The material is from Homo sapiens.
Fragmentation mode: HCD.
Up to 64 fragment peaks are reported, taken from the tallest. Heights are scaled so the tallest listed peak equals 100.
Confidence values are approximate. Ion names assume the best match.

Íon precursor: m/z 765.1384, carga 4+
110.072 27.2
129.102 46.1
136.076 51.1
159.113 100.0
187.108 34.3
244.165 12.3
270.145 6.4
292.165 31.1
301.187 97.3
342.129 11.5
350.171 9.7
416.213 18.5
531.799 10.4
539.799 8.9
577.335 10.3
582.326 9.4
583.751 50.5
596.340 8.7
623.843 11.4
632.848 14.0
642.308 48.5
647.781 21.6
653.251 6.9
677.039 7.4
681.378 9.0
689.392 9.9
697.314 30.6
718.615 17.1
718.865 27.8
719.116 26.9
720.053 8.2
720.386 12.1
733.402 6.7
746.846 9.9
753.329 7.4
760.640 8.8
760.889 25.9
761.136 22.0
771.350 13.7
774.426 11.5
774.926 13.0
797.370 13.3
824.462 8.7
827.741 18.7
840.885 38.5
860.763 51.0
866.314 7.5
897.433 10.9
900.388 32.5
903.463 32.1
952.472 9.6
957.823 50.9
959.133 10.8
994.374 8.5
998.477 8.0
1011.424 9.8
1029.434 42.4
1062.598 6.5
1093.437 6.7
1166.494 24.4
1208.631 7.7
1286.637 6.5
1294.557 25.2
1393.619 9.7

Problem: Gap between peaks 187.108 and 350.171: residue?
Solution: A gap of 163.063 fits tyrosine (Y), residue mass 163.063.

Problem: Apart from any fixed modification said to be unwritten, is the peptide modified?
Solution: No modifications to list.

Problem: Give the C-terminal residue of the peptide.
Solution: K, that is, lysine.

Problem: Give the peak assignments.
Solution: y2 at 244.165, y3 at 301.187, y4 at 416.213, y6 at 642.308, y7 at 771.350, y8 at 900.388, y9 at 1029.434, y10 at 1166.494, y10^2 at 583.751, y12 at 1294.557, y12^2 at 647.781, y13 at 1393.619, y13^2 at 697.314, y14^2 at 746.846, y15^2 at 797.370, y16^2 at 840.885, y17^2 at 897.433, y19^2 at 998.477, y23^3 at 827.741, y24^3 at 860.763, y25^3 at 903.463, y26^3 at 957.823, y26^4 at 718.615, b2 at 187.108, b3 at 350.171, b5 at 577.335, b9 at 1062.598, b9^2 at 531.799, b10^2 at 582.326, b11^2 at 632.848, b12^2 at 689.392, b19^3 at 677.039, b20^3 at 720.053, y1-H2O at 129.102, y9-H2O at 1011.424, b11-H2O^2 at 623.843, b14-H2O^2 at 774.426, a2 at 159.113, precursor-H2O^4 at 760.640, precursor-NH3^4 at 760.889, internal-YK at 292.165, internal-PED at 342.129, H immonium at 110.072, Y immonium at 136.076, y26^4+i at 718.865, y26^4+2i at 719.116, b20^3+i at 720.386, precursor-NH3^4+i at 761.136, b14-H2O^2+i at 774.926

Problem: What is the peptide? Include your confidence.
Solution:
* SVYKVSRLETTISTVVGAHEEEPEDGPK (99%)